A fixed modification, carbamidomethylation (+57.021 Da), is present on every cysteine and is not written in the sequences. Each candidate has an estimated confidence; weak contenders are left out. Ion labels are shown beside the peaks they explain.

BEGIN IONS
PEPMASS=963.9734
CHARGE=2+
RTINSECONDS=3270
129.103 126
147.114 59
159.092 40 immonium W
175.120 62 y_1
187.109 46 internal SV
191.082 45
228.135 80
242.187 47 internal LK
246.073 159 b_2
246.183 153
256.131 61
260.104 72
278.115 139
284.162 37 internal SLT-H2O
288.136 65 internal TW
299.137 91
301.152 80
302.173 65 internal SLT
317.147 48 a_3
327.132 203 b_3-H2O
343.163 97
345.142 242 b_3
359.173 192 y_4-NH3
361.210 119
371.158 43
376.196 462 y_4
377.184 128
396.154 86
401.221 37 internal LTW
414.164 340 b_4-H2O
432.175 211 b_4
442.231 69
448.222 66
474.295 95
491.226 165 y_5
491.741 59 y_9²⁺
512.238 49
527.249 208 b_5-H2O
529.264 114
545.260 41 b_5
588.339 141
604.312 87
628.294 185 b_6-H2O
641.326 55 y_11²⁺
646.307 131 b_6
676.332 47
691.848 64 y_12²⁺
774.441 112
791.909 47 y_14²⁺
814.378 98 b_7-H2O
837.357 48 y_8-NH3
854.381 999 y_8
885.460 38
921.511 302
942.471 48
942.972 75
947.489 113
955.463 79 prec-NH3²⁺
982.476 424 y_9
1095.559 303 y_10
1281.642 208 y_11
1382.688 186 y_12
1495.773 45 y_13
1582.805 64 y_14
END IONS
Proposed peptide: (+43.01)-DSVSLTWLKPEHDGGSR
Assignment confidence: firm
Alternative assignments: none in contention
Mods: carbamylation on the N-terminus; Elemental formula: C82H127N25O29; Monoisotopic mass: 1925.9232 Da; Backbone bonds with an ion: 11 of 16; From protein: Titin (TTN, Q8WZ42); Measured neutral mass: 1925.932 Da; Order taken from the database: D1-S2, P10-H12, G14-S16

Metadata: The sample analysed here came from Homo sapiens. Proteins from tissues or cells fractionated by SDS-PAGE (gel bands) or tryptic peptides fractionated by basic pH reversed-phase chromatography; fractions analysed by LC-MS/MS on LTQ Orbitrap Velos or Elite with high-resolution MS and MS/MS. Sample conditions: clinical group: histologically normal; time: adult; material: heart; extract: basic reversed-phase peptide fractionation; method: basic reversed-phase fractionation, LTQ Orbitrap Velos; fraction: 13. Proteolytic enzyme: trypsin. Fragmented using HCD.